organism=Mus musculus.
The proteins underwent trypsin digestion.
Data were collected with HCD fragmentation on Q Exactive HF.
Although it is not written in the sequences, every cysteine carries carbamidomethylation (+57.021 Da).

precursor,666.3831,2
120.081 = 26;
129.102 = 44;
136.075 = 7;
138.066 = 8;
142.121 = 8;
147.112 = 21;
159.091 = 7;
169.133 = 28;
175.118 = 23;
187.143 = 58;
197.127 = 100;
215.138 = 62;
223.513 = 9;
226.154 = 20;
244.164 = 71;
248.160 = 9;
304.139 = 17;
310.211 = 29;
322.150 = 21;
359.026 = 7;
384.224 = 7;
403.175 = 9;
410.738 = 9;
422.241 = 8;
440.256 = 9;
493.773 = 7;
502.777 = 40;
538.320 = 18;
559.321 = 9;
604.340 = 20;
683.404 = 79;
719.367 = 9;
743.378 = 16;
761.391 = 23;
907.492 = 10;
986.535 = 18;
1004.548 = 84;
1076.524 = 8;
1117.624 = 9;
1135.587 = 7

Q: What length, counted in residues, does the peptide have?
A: 13 residues.

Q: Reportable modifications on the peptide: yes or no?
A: The answer is no.

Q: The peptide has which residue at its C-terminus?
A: K (lysine).

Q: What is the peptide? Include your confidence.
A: ITLPSHPALGTPK
Est. probability: 0.99

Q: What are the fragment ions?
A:
y1-H2O 129.10
y1 147.11
a2 187.14
b2-H2O 197.13
b2 215.14
y2-H2O 226.15
y2 244.16
internal PSH-H2O 304.14
b3-H2O 310.21
internal PSH 322.15
y4-H2O 384.22
y8²⁺ 410.74
y10-H2O²⁺ 493.77
y10²⁺ 502.78
y11²⁺ 559.32
y7 683.40
y9 907.49
y10-H2O 986.54
y10 1004.55
y11 1117.62

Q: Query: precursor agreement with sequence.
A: By calculation the m/z is 666.3877, which means an error of -6.9 ppm.

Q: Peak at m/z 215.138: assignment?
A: The ion b2 gives the peak at m/z 215.138; it corresponds to the first 2 residues (IT), charge 1+.